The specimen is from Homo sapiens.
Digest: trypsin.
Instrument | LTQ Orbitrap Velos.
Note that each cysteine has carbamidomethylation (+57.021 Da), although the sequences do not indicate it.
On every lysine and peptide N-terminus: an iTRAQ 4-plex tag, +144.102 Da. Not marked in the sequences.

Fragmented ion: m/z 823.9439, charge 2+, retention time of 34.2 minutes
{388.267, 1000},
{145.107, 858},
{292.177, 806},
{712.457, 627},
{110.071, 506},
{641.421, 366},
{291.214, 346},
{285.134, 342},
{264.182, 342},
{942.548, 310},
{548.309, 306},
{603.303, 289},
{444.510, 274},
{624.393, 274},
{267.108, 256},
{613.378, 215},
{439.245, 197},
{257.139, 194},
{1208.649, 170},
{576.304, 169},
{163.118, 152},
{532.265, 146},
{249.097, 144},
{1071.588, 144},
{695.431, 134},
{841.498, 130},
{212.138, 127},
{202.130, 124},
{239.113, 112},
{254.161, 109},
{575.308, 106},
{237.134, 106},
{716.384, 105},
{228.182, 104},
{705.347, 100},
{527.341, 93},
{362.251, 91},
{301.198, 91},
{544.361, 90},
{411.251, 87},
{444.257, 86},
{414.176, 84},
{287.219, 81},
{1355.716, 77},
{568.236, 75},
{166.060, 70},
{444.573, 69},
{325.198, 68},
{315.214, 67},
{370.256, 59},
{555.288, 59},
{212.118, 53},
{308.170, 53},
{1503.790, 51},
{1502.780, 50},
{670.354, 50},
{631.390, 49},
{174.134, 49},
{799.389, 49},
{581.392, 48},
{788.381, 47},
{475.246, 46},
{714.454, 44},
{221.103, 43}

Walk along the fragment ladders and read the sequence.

Since the precursor at m/z 823.9439 has charge 2+, its neutral mass is 1645.873 Da.

From a start of water plus a proton (19.018), the y ions read from the C-terminal end:
y1 291.214: +272.196 = K(+144.10)
y2 388.267: +97.053 = P
y4 641.421: +253.154 = a gap consistent with P + R
y5 712.457: +71.036 = A
y6 841.498: +129.041 = E
y7 942.548: +101.050 = T
y8 1071.588: +129.040 = E
y9 1208.649: +137.061 = H
y10 1355.716: +147.067 = F
Gap between the last y ion and the whole peptide (MH+): 291.16 = F with the terminal +144.10

The b series goes from the N-terminus, and its starting value is a proton (1.007):
b1 292.177: +291.170 = F with the terminal +144.10
b2 439.245: +147.068 = F
b3 576.304: +137.059 = H
b4 705.347: +129.043 = E

These steps get as far as FFHETEA{253.154}PK, leaving the gaps open.

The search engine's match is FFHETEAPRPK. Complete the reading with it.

The gap of 253.154 is PR, calculated 253.154.
Whole peptide: calculated 1645.882 Da, measured 1645.873.

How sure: 0.99
Matched peaks:
y1	291.214
y2	388.267
y4	641.421
y5	712.457
y6	841.498
y7	942.548
y8	1071.588
y9	1208.649
y10	1355.716
b1	292.177
b2	439.245
b3	576.304
b4	705.347
y2-H2O	370.256
y3-NH3	527.341
y4-NH3	624.393
y5-NH3	695.431
b5-H2O	788.381
a1	264.182
a2	411.251
a3	548.309
int. HE-CO	239.113
int. HE-H2O	249.097
int. PR	254.161
int. FH-CO	257.139
int. HE	267.108
int. FH	285.134
int. APR	325.198
int. FHE	414.176
immonium H	110.071
whole tag	145.107